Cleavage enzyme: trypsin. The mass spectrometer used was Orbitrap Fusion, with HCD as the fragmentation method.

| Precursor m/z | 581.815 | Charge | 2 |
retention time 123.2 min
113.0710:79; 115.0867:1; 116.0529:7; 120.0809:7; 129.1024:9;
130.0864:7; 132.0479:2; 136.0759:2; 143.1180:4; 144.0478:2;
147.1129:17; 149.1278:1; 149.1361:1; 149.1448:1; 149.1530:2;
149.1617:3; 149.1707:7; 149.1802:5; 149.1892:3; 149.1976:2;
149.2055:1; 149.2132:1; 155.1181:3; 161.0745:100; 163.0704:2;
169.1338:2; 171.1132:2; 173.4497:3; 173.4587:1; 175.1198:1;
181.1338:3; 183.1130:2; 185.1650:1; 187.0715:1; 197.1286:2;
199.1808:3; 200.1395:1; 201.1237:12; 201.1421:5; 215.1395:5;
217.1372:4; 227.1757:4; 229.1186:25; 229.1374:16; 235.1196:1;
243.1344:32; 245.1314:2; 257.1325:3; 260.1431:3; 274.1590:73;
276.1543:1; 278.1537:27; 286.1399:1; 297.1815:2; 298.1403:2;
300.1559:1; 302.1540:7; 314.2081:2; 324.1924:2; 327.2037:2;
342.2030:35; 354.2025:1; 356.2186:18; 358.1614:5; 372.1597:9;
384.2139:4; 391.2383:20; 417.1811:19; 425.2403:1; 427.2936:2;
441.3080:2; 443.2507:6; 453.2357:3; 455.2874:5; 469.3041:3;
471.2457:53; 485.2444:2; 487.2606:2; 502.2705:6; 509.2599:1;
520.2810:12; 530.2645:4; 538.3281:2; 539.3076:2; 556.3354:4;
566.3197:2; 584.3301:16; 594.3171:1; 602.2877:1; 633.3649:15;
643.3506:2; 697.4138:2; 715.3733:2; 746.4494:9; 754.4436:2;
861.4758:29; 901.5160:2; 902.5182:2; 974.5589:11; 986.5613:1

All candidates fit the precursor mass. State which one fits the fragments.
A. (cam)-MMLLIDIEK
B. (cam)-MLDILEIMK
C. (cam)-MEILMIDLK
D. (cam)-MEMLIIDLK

Final answer: B, (cam)-MLDILEIMK. b and y ions with a match: 3 for A, 12 for B, 2 for C and 2 for D.

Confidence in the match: probable, 85%
Fragment annotation: 161.07 [a1] | 274.16 [a2] | 471.25 [int(DILE)] | 342.20 [int(LDI)] | 243.13 [int(LE)] | 861.48 [y7] | 278.15 [y2] | 229.12 [int(LD)] | 391.24 [y3] | 417.18 [b3] | 356.22 [int(ILE)] | 147.11 [y1] | 633.36 [y5] | 201.12 [int(LD-CO)] | 520.28 [y4] | 974.56 [y8] | 746.45 [y6] | 129.10 [y1-H2O] | 130.09 [y1-NH3] | 302.15 [b2] | 502.27 [y4-H2O] | 455.29 [int(LDIL)] | 215.14 [int(LE-CO)] | 530.26 [b4] | 227.18 [int(IL)] | 217.14 [int(IM-CO)] | 469.30 [int(ILEI)] | 199.18 [int(IL-CO)] | 260.14 [y2-H2O] | 643.35 [b5] | 245.13 [int(IM)] | 487.26 [int(LEIM)]